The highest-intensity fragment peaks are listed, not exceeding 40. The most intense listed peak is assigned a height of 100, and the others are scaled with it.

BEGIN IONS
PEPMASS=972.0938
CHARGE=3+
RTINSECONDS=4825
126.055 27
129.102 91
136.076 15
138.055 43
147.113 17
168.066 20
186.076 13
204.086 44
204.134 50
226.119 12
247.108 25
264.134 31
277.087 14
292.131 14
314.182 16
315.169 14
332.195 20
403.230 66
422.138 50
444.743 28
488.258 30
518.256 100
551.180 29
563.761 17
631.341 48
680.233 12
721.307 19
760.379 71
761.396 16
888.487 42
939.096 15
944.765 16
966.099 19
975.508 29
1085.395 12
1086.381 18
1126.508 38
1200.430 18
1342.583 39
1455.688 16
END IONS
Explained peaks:
mz,ion
147.113,y1 +K
204.134,y2 +G
332.195,y3 +Q
403.230,y4 +A
518.256,y5 +D
631.341,y6 +I
760.379,y7 +E
888.487,y8 +K
444.743,y8++
975.508,y9 +S
488.258,y9++
1126.508,y10 +C(triox)
563.761,y10++
1342.583,y12 +SE
1455.688,y13 +I
292.131,b2 +QY
129.102,y1-H2O
314.182,y3-H2O
315.169,y3-NH3
422.138,b3-NH3
551.180,b4-NH3
680.233,b5-NH3
1085.395,b8-H2O
1086.381,b8-NH3
1200.430,b9-H2O
721.307,b11-H2O++
264.134,a2
966.099,prec-H2O+++
277.087,int M(ox)E
136.076,imm. Y
Likeliest peptide: QYM(ox)EEENYDKIISEC(triox)SKEIDAQGK
Match confidence: high
Mods: oxidation on M3 and trioxidation on C15
Elemental formula: C120H188N30O50S2
Calculated monoisotopic mass: 2913.2532 Da
Error: +2.2 ppm
Backbone bonds with an ion: 13 of 23
Precursor neutral mass: 2913.260 Da
Order not fixed by the main ion series: Q1-Y2, M3-I11, S13-E14

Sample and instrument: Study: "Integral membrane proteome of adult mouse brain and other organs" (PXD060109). Taxon: Mus musculus. Conditions of this sample: genotype: wild type; material: forebrain; extract: integral membrane fraction (carbonate-extracted); time: adult. Proteins were cut into peptides with trypsin.